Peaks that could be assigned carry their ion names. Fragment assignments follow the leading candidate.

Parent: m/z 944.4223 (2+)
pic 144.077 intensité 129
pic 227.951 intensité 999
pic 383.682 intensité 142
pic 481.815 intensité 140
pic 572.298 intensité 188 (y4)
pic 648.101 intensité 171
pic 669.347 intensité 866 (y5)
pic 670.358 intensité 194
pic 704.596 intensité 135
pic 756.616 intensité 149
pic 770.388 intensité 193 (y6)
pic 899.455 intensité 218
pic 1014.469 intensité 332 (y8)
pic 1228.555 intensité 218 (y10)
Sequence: INDDTTDVDETPPYHR
Est. probability: 90%
Calculated mass: 1886.8282 Da
Mass error: +1.0 ppm
Matched intensity: 44%
From protein: Ermin (Ermn, G5BQP2)
Protein positions: 29-44
Species: Heterocephalus glaber
Measured neutral mass: 1886.830 Da
Residues the ladder does not order: I1-T6, D7-V8, D9-E10, P13-R16

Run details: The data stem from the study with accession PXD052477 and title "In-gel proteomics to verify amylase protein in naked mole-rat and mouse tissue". Species in the dataset: Mus musculus and Heterocephalus glaber. Recorded for this sample: extract: in-gel tryptic digest. The digesting enzyme was trypsin. Fragmentation by HCD; spectra measured on Orbitrap Exploris 480.